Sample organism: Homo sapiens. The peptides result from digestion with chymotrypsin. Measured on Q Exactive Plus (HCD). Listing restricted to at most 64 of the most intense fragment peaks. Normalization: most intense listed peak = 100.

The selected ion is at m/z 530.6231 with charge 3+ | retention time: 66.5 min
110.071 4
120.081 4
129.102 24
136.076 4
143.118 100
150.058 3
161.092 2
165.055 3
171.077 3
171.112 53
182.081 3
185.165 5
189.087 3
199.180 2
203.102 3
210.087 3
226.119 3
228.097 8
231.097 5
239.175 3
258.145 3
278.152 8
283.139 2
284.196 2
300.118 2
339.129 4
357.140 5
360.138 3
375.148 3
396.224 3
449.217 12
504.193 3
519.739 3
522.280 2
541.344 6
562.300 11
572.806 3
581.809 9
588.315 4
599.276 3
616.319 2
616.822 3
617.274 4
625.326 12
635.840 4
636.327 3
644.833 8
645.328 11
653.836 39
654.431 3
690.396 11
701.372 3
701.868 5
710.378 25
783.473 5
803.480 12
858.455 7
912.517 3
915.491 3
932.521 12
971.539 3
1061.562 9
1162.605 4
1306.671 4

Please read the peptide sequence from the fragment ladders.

With a charge of 3+, the precursor at m/z 530.6231 amounts to 1588.847 Da as a neutral molecule.

Starting from water plus a proton (19.018), the y series reads from the C-terminus:
y1 150.058: +131.040 = M
y2 278.152: +128.094 = K
y4 449.217: +171.065 = a gap that fits G + N (order open)
y5 562.300: +113.083 = L/I
y6 690.396: +128.096 = K
y7 803.480: +113.084 = L/I
y8 932.521: +129.041 = E
y9 1061.562: +129.041 = E
y10 1162.605: +101.043 = T
y12 1306.671: +144.066 = a gap that fits G + S (order open)
Last y ion to MH+: 283.18 = a stretch that the mass alone does not identify

b ladder, read from the N-terminal end, beginning with a proton (1.007):
b2 171.112: +170.105 = a gap that fits A + V, or G + L/I (order open)
b3 284.196: +113.084 = L/I

From these steps alone: [170.105]L[144.066]TEELKL[171.065]KM. Mass does not tell L from I, so L stands for either.

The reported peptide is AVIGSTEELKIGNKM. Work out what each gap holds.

AV accounts for the 170.105 gap (calc. 170.106).
GS accounts for the 144.066 gap (calc. 144.053).
GN accounts for the 171.065 gap (calc. 171.064).
The whole peptide comes to 1588.849 Da, against 1588.847 measured.

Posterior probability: 0.99
Annotated peaks:
mz,ion
150.058,y1
278.152,y2
449.217,y4
562.300,y5
690.396,y6
803.480,y7
932.521,y8
1061.562,y9
1162.605,y10
581.809,y10++
625.326,y11++
1306.671,y12
653.836,y12++
710.378,y13++
171.112,b2
284.196,b3
915.491,y8-NH3
522.280,y9-H2O++
572.806,y10-H2O++
616.319,y11-H2O++
644.833,y12-H2O++
645.328,y12-NH3++
701.372,y13-H2O++
701.868,y13-NH3++
143.118,a2
161.092,internal ST-CO
171.077,internal ST-H2O
189.087,internal ST
203.102,internal TE-CO
231.097,internal TE
258.145,internal IGS
360.138,internal TEE
375.148,internal GSTE
616.822,y11-H2O++ M+1